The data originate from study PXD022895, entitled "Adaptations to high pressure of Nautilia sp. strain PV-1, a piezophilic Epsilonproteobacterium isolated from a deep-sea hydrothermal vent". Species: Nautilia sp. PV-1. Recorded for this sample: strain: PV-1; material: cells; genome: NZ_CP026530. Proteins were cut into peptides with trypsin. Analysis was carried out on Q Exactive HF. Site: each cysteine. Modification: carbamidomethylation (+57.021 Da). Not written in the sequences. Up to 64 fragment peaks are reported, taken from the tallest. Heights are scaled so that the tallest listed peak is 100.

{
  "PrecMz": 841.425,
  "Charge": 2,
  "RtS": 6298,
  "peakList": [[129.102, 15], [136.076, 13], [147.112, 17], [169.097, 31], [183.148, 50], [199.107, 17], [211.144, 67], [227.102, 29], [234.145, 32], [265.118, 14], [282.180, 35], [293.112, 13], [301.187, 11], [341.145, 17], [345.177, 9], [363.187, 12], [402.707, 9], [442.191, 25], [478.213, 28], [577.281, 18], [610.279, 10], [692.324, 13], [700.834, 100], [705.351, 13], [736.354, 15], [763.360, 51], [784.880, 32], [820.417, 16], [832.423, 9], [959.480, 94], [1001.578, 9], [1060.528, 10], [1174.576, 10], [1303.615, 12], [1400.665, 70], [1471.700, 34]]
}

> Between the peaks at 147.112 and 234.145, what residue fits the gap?
The gap equals 87.033 and corresponds to serine (S), which has a residue mass of 87.032.

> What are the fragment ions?
y(1) = 147.112, y(2) = 234.145, y(3) = 363.187, y(4) = 478.213, y(5) = 577.281, y(6) = 763.360, y(8) = 959.480, y(9) = 1060.528, y(10) = 1174.576, y(11) = 1303.615, y(12) = 1400.665, y(12)²⁺ = 700.834, y(13) = 1471.700, y(13)²⁺ = 736.354, y(14)²⁺ = 784.880, b(2) = 211.144, b(3) = 282.180, b(8) = 820.417, y(1)-H2O = 129.102, y(3)-H2O = 345.177, y(12)-NH3²⁺ = 692.324, b(7)-H2O = 705.351, a(2) = 183.148, parent-H2O²⁺ = 832.423, internal-PA = 169.097, internal-TP = 199.107, internal-PE = 227.102, internal-PEN = 341.145, internal-PENT = 442.191, internal-PAPENT = 610.279

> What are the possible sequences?
IPAPENTPVWVDESK
Assignment confidence: 99%

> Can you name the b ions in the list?
b2, b3 and b8.

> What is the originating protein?
OorD subunit of 2-oxoglutarate:acceptor oxidoreductase (NAMH_1229, B9L5I4, Nautilia profundicola), residues 9 to 23.